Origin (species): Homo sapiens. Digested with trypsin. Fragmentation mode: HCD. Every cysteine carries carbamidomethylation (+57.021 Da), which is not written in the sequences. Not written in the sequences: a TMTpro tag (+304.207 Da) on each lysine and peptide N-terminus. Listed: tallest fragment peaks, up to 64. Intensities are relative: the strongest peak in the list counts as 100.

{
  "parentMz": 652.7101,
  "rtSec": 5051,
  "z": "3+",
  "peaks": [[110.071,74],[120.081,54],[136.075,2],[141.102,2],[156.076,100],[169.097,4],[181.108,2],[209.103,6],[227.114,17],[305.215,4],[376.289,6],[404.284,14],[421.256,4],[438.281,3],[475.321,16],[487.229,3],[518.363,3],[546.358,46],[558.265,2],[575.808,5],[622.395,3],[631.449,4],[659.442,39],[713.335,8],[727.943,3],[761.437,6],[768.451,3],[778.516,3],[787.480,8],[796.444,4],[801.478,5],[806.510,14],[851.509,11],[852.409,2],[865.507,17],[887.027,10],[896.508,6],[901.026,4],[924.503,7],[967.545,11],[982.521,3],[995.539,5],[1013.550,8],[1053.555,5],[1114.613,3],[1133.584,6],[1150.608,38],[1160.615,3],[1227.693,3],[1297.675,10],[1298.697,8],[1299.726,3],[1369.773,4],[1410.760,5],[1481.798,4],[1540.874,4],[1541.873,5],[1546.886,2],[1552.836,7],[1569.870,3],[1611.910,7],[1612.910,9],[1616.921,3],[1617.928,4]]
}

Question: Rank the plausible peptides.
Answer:
- VAALFPALRPGGFQAH	confident

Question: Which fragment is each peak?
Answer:
* 156.08 = y1
* 227.11 = y2
* 713.34 = y7
* 982.52 = y9
* 1053.56 = y10
* 1150.61 = y11
* 575.81 = y11++
* 1297.68 = y12
* 1410.76 = y13
* 1481.80 = y14
* 1552.84 = y15
* 404.28 = b1
* 475.32 = b2
* 546.36 = b3
* 659.44 = b4
* 806.51 = b5
* 622.40 = b9++
* 727.94 = b12++
* 801.48 = b13++
* 865.51 = b14++
* 901.03 = b15++
* 209.10 = y2-H2O
* 852.41 = y8-NH3
* 1133.58 = y11-NH3
* 376.29 = a1
* 518.36 = a3
* 631.45 = a4
* 778.52 = a5
* 141.10 = internal PA-CO
* 169.10 = internal PA
* 438.28 = internal PALR
* 487.23 = internal PGGFQ
* 558.27 = internal PGGFQA
* 110.07 = H immonium
* 120.08 = F immonium
* 305.22 = whole tag

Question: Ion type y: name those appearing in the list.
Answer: y1, y2, y7, y9, y10, y11, y12, y13, y14 and y15.

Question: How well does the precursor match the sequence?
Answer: Calculation gives m/z 652.7095, hence an error of +1.0 ppm.